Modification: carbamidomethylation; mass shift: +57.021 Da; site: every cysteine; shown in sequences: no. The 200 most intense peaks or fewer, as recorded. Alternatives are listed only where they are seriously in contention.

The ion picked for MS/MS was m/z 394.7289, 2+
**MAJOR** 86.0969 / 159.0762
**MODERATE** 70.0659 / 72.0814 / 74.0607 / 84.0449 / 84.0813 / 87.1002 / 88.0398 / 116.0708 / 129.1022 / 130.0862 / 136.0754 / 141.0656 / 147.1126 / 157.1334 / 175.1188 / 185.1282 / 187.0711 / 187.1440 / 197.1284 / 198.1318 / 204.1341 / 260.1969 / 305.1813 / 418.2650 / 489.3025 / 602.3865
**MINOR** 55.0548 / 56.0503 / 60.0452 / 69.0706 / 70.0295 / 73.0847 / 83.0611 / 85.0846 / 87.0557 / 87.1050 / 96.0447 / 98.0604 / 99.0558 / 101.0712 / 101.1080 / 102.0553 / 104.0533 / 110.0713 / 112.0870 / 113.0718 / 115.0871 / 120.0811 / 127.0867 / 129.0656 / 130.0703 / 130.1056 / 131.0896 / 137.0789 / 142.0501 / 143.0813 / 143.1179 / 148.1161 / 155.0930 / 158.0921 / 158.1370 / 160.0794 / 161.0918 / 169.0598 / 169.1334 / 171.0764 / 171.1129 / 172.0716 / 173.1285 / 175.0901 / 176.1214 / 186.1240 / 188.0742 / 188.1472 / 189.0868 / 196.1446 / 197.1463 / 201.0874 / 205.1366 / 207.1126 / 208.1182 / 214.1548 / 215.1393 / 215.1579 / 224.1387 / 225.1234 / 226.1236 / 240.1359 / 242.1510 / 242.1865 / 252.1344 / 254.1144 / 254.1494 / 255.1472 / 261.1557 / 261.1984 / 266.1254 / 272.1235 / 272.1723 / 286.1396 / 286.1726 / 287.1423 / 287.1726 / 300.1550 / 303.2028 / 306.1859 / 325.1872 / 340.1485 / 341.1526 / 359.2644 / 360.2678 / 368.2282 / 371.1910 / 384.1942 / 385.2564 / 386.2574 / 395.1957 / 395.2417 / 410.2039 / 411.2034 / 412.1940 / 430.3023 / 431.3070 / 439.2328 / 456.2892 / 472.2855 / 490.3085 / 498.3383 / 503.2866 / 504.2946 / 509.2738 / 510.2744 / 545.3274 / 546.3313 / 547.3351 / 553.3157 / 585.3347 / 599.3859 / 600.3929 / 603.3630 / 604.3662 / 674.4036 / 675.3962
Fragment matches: 147.1126 y1 +K, 204.1341 y2 +G, 305.1813 y3 +T, 418.2650 y4 +I, 489.3025 y5 +A, 602.3865 y6 +L, 187.0711 b2 +DA, 300.1550 b3 +L, 371.1910 b4 +A, 129.1022 y1-H2O, 130.0862 y1-NH3, 186.1240 y2-H2O, 287.1726 y3-H2O, 169.0598 b2-H2O, 88.0398 a1, 159.0762 a2, 157.1334 internal AL-CO, 185.1282 internal AL, 187.1440 internal IT-CO, 197.1284 internal IT-H2O, 215.1393 internal IT, 74.0607 imm. T, 84.0813 imm. K-NH3, 86.0969 imm. L/I, 101.1080 imm. K, 85.0846 imm. K-NH3 isotope, 87.1002 imm. L/I isotope, 130.1056 y1-H2O isotope, 131.0896 y1-NH3 isotope, 148.1161 y1 isotope, 158.1370 internal AL-CO isotope, 160.0794 a2 isotope, 188.0742 b2 isotope, 188.1472 internal IT-CO isotope, 205.1366 y2 isotope, 306.1859 y3 isotope, 490.3085 y5 isotope
Peptide matches:
#1 DALAITGK, high
Mods: none; Theoretical neutral mass: 787.4440 Da; Precursor error: -0.9 ppm; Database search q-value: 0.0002; Taxon: Escherichia coli; Observed mass: 787.443 Da; Stretches of unproven order: D1-A2

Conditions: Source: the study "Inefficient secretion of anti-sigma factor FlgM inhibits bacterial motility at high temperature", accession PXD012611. In terms of species, the sample is from Escherichia coli. The study compares the proteome and transcriptome of Escherichia coli grown at 37°C and at febrile 42°C to explain why motility drops at high temperature. Proteomes were measured by data-independent acquisition, with a project-specific spectral library built from a pooled peptide sample split into high-pH fractions. Recorded for this sample: run type: fraction series; material: cells; pool: peptides of all growth temperatures (37°C and 42°C); extract: high pH reversed-phase peptide fraction. Proteolytic enzyme: trypsin. Measured on Q Exactive.